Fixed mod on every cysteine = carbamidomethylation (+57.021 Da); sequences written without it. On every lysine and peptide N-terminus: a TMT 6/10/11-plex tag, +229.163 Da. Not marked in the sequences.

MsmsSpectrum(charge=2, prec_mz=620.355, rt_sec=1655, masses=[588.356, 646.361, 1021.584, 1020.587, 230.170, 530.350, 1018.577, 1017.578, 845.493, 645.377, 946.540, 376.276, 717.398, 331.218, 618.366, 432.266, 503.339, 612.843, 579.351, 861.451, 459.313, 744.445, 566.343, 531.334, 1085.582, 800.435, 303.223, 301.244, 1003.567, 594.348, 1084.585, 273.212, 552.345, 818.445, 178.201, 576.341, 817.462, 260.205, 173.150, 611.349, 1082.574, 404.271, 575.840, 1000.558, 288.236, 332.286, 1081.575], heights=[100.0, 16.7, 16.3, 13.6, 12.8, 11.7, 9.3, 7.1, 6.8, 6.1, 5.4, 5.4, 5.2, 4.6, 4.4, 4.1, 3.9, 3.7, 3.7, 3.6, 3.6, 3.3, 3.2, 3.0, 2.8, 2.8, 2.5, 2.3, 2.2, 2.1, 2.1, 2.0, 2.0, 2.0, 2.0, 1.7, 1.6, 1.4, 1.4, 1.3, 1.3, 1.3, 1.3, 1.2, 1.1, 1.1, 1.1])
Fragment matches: tag ion = 230.17 | a1+ = 303.22 | b1+ = 331.22 | y1+ = 376.28 | a2+ = 404.27 | b2+ = 432.27 | y2-CH4SO+ = 459.31 | a3+ = 503.34 | y3-CH4SO+ = 530.35 | b3+ = 531.33 | y3-H2O+ = 576.34 | prec-CH4SO++ = 588.36 | y3+ = 594.35 | prec-H2O++ = 611.35 | a4+ = 618.37 | y4-CH4SO+ = 645.38 | b4+ = 646.36 | b5+ = 717.40 | y5-CH4SO+ = 744.45 | b6-CH4SO+ = 800.44 | y6-CH4SO+ = 845.49
Shortlist: {"TTVDAM[+15.9949]K": "very high"}
PTMs: oxidation on M6 | Chemical formula: C47[13C]8H96N10[15N]2O17S | Monoisotopic mass: 1238.6946 Da | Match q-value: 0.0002 | Species: Mus musculus | Measured neutral mass: 1238.695 Da | Order not fixed by the main ion series: none

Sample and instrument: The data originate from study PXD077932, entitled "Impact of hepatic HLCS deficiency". The sample material stems from Mus musculus. Recorded for this sample: run type: fraction series; material: liver; genotype: Hlcs floxed; time: 24 h fasted; tmt mix: eGFP-injected control and iCre-injected Hlcs liver knockout; fraction: 13. The proteins had been digested by trypsin. MS2 spectra: HCD, acquired on Orbitrap Fusion Lumos.